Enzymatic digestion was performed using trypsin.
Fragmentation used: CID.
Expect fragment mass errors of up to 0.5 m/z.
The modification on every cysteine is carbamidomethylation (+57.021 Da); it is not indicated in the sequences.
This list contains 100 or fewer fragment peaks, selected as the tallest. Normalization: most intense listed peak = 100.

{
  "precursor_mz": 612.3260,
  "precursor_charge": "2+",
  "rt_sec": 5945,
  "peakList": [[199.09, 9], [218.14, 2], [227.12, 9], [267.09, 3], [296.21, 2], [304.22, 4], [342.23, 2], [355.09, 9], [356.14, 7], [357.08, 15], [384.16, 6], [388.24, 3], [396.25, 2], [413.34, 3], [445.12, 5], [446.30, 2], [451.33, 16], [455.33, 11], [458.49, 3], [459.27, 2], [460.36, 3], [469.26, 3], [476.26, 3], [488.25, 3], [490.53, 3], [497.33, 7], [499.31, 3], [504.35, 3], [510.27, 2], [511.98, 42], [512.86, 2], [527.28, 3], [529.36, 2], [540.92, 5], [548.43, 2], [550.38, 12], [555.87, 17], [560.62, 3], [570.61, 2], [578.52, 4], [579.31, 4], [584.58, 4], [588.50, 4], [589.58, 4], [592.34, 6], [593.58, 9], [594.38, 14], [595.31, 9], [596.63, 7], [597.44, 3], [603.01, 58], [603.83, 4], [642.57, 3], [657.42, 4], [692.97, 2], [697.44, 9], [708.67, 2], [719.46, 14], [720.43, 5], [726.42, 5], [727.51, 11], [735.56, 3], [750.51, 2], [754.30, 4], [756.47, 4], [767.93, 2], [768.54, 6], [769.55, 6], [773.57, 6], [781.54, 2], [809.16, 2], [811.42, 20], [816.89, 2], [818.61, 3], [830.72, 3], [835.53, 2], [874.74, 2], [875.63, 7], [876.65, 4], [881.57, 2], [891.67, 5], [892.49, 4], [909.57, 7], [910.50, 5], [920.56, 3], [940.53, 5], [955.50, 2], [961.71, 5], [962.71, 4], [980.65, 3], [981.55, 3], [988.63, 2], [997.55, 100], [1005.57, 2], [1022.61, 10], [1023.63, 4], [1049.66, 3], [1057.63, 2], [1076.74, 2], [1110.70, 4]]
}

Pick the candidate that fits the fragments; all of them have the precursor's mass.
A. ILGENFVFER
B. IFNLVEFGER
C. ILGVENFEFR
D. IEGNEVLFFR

Final answer: A, ILGENFVFER.

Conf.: very high, 99%
What each peak is:
227.12  b(2)
304.22  y(2)
413.34  b(4)
451.33  y(3)
527.28  b(5)
550.38  y(4)
555.87  y(9)^2
603.01  precursor-H2O^2
657.42  b(6)-NH3
697.44  y(5)
756.47  b(7)-NH3
773.57  b(7)
811.42  y(6)
920.56  b(8)
940.53  y(7)
997.55  y(8)
1049.66  b(9)
1110.70  y(9)